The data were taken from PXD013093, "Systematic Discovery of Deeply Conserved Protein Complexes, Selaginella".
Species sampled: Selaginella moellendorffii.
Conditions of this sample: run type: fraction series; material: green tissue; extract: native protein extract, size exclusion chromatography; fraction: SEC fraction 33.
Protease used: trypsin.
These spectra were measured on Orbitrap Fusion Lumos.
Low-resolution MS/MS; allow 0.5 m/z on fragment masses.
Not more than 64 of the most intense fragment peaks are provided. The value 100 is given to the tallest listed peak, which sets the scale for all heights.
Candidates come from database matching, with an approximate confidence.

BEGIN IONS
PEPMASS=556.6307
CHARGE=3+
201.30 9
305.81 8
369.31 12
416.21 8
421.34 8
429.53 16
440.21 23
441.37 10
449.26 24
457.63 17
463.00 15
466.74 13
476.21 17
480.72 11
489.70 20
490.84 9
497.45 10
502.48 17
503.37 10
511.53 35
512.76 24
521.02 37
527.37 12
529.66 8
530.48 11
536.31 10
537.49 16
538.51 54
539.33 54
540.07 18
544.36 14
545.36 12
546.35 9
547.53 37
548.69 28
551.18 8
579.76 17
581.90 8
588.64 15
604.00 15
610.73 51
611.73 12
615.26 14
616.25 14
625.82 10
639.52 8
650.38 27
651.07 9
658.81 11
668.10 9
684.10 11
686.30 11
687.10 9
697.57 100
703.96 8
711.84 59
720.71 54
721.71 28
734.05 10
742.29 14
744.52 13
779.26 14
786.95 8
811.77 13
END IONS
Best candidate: DIGYPVVLGSGVAAAAAH, 99%
Calculated monoisotopic mass: 1666.8679 Da; Matched intensity: 26%; Peptide ends: one end was not made by the enzyme; Stretches of unproven order: D1-I2, G3-Y4, P5-V7, L8-G11, A16-H18
Peak identities: 720.71 (y16^2), 610.73 (y14^2), 521.02 (b11-18^2), 511.53 (y6), 449.26 (b4), 440.21 (y5), 579.76 (b12^2), 463.00 (y11^2), 615.26 (b13^2), 744.52 (b7), 369.31 (y4), 686.30 (b15^2), 201.30 (a2), 305.81 (y7^2)